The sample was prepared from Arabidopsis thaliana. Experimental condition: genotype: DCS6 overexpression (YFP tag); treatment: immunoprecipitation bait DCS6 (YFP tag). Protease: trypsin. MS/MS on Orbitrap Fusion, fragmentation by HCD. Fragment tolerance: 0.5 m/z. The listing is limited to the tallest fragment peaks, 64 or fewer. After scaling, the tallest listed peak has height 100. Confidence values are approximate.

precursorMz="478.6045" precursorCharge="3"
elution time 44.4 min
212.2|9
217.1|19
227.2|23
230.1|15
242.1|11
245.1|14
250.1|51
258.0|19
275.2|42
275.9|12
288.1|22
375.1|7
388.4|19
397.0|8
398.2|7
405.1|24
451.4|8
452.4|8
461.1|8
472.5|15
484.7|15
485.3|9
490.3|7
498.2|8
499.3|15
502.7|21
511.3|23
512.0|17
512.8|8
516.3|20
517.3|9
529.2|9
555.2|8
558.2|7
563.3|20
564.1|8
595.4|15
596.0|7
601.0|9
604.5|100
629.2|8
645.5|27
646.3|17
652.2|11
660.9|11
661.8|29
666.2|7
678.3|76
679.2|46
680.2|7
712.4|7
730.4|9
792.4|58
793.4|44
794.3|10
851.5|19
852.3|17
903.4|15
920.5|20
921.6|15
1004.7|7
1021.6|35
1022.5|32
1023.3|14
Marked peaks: [(604.5, "y10++"), (792.4, "y6"), (275.2, "y2"), (1021.6, "y8"), (645.5, "y5"), (227.2, "b2"), (511.3, "y8++"), (920.5, "y7"), (516.3, "y4"), (595.4, "y10-H2O++"), (903.4, "y7-NH3"), (499.3, "y4-NH3"), (660.9, "y11++"), (517.3, "y4 M+1"), (397.0, "y6++")]
Proposed sequence: LLGETQFEQIKK 99%
PTMs: none
Elemental formula: C65H108N16O20
Monoisotopic mass: 1432.7926 Da
Share of listed intensity explained: 34%
Cleavages seen: 8 of 11
Residues the ladder does not order: G3-E4, Q9-I10